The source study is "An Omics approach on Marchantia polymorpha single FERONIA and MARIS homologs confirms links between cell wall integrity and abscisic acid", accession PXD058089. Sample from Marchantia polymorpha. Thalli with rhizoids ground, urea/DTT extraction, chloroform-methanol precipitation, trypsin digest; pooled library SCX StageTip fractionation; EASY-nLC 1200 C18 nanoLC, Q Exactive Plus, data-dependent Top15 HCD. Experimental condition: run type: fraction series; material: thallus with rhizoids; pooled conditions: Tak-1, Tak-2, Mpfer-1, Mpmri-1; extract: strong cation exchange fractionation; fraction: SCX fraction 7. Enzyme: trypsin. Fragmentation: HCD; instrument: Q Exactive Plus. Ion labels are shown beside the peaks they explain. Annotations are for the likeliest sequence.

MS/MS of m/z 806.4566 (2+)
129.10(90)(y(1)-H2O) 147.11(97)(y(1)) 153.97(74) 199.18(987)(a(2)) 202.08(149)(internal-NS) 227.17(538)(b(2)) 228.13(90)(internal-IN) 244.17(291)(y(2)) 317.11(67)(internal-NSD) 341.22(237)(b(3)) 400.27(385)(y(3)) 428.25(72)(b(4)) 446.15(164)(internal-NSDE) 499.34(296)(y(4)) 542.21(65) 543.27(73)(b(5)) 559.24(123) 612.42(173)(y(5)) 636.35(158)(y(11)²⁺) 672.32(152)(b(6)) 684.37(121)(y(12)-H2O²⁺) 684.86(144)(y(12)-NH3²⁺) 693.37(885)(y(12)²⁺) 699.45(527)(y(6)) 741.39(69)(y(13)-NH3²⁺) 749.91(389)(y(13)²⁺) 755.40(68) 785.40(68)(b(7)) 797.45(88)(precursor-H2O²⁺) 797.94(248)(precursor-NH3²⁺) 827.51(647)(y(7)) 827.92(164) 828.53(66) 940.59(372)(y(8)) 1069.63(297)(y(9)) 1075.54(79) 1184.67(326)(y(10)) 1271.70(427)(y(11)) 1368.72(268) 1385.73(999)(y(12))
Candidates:
1. IINSDEIQSIVRPK, secure, 99%
Error: -0.3 ppm | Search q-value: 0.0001 | Protein's organism: Marchantia polymorpha | Neutral mass: 1610.899 Da | Order taken from the database: none